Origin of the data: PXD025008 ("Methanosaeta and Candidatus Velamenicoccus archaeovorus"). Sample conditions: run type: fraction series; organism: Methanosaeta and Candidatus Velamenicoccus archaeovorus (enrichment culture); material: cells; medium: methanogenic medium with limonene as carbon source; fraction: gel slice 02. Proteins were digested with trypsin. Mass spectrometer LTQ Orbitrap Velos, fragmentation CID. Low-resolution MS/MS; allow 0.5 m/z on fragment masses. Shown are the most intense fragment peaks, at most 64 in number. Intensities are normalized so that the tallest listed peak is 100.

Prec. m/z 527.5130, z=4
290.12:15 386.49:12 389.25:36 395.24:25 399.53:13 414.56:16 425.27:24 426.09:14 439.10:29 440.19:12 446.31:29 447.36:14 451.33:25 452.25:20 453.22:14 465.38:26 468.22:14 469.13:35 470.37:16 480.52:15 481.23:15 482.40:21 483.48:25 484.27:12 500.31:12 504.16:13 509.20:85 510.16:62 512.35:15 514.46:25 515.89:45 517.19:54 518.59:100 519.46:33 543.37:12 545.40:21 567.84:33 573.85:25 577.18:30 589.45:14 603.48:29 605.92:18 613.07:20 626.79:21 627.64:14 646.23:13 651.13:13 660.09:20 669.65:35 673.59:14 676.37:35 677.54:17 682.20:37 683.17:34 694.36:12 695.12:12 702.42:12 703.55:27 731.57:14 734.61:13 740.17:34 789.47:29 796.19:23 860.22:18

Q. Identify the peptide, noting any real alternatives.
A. VKIEDAGDTEFLSGQQVDR
Estimated confidence: 0.99

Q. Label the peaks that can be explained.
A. y2+ 290.12, y3+ 389.25, b9++ 465.38, y4+ 517.19, b11++ 603.48, b12++ 660.09, y6+ 702.42, b13++ 703.55, y7+ 789.47, b15++ 796.19, b16++ 860.22

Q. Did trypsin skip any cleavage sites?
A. missed=1; after K2.